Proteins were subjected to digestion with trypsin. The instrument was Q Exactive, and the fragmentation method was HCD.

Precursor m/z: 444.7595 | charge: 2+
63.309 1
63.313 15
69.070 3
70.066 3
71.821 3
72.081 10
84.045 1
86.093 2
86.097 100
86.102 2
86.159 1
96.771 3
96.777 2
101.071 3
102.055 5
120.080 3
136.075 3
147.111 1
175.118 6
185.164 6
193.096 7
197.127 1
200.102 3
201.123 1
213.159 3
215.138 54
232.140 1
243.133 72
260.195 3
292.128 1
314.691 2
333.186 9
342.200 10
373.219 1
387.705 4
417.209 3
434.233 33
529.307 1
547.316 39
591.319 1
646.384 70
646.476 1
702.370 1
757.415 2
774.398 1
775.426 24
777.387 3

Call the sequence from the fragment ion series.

The precursor, m/z 444.7595 with charge state 2+, has neutral mass 887.504 Da.

y series from the C-terminal end, starting value H2O + H+ (19.018):
y1 175.118: +156.100 = R
y3 333.186: +158.068 = a gap consistent with A + S, or G + T
y4 434.233: +101.047 = T
y5 547.316: +113.083 = L/I
y6 646.384: +99.068 = V
y7 775.426: +129.042 = E
Delta mass, final y ion to intact peptide (MH+): 113.09 = L/I

Reading from the N-terminal end, the b series starts at a proton (1.007):
b2 243.133: +242.126 = a gap consistent with E + L/I, or K + N
b3 342.200: +99.067 = V

The steps fix LEVLT{158.068}R, where a mass stands for residues that they leave open. L = Leu or Ile.

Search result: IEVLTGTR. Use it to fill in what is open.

Gap 158.068 -> GT (158.069)
Whole peptide: calculated 887.508 Da, measured 887.504.

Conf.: very strong
What each peak is:
ion	m/z
imm V	72.081
imm E-H2O	84.045
imm L/I	86.097
imm E	102.055
y1	175.118
int VL-CO	185.164
int VL	213.159
a2	215.138
b2	243.133
y6-H2O^2+	314.691
y3	333.186
b3	342.200
y4-NH3	417.209
y4	434.233
y5-H2O	529.307
y5	547.316
y6	646.384
y7-H2O	757.415
y7	775.426